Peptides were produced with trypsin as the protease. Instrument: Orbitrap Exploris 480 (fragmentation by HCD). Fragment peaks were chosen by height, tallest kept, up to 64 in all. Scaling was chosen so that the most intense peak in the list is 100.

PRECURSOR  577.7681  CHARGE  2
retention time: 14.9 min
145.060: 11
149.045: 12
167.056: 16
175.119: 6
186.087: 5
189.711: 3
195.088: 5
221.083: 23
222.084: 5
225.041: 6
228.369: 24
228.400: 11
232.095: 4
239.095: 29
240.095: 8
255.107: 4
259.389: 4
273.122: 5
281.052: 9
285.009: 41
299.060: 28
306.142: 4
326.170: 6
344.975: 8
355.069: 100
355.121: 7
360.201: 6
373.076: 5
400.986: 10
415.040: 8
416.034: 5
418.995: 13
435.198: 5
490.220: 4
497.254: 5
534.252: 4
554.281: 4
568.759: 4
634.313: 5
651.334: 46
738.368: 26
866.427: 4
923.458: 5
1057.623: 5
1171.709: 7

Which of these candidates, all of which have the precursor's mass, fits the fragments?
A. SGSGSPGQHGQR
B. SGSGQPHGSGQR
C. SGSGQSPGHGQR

C. Ion matches (b and y): 8 for A, 8 for B and 12 for C.

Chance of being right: 0.99
Ions assigned:
b2	145.060
y1	175.119
b3	232.095
int(SGQ-H2O)	255.107
int(SGQ)	273.122
y6^2	326.170
y3	360.201
y4	497.254
y11^2	534.252
y5	554.281
parent-H2O^2	568.759
y6-NH3	634.313
y6	651.334
y7	738.368
y8	866.427
y9	923.458